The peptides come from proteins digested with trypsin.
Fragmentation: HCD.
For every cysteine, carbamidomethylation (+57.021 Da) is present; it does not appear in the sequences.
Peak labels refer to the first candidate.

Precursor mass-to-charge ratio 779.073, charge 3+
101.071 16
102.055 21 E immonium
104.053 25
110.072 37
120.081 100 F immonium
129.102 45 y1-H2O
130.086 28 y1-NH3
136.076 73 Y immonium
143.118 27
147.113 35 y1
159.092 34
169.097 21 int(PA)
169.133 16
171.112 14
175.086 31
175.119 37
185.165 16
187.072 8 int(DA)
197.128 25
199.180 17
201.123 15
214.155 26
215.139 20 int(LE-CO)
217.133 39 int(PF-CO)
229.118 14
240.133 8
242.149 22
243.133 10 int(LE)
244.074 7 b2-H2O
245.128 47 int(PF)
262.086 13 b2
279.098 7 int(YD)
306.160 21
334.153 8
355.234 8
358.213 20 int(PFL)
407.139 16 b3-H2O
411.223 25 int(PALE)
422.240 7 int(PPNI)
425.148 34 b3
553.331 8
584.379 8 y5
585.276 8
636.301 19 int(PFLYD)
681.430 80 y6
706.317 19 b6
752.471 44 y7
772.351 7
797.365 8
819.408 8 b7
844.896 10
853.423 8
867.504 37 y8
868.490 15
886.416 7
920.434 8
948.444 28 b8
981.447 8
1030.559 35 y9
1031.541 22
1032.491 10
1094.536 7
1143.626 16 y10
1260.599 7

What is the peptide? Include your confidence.
CTYLPALEPFLYDAPPNILK
Certainty: 0.99

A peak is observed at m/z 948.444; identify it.
For m/z 948.444, the assignment is b8: the first 8 residues (CTYLPALE), charge 1+.

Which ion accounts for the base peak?
mz=120.081; ion=F immonium; description=the immonium ion of phenylalanine

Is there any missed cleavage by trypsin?
No.